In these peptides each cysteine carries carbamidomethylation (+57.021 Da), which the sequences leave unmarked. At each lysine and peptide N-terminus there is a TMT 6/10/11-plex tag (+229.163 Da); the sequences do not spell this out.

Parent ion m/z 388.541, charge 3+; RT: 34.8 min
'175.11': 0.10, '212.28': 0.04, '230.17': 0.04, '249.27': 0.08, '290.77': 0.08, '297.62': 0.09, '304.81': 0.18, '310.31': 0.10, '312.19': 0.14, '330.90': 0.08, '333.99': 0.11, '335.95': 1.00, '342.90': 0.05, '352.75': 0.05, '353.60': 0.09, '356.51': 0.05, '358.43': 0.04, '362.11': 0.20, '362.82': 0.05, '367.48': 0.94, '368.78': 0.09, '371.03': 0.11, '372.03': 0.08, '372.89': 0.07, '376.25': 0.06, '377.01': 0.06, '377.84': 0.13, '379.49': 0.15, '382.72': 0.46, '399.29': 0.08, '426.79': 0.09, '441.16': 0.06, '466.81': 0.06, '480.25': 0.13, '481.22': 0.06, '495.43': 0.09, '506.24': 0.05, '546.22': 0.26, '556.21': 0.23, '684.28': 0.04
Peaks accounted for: {"y1": 175.11, "y2": 312.19, "y3": 441.16, "y4": 556.21, "y5": 684.28, "y5++": 342.90, "y6++": 399.29, "b2": 480.25, "b3++": 304.81, "b4++": 362.11, "b5++": 426.79, "b6++": 495.43, "precursor-H2O+++": 382.72}
First choice: HLQDEHR
Confidence: 99%
Modified residues: only the fixed ones
Molecular formula: C46[13C]4H79N16[15N]O15
Calculated monoisotopic mass: 1162.6046 Da
Share of listed intensity explained: 32%
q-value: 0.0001
Measured neutral mass: 1162.601 Da
Order not fixed by the main ion series: none

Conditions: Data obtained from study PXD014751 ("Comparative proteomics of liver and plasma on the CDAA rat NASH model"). Species: Rattus norvegicus. Conditions of this sample: strain: Han Wistar (RjHan:WI); time: 12 weeks on diet; diet: CDAA and CSAA animals mixed in one TMT plex. enzyme=trypsin. Recorded with CID fragmentation (instrument: Orbitrap Fusion Lumos). Fragment m/z values are accurate only to about 0.5.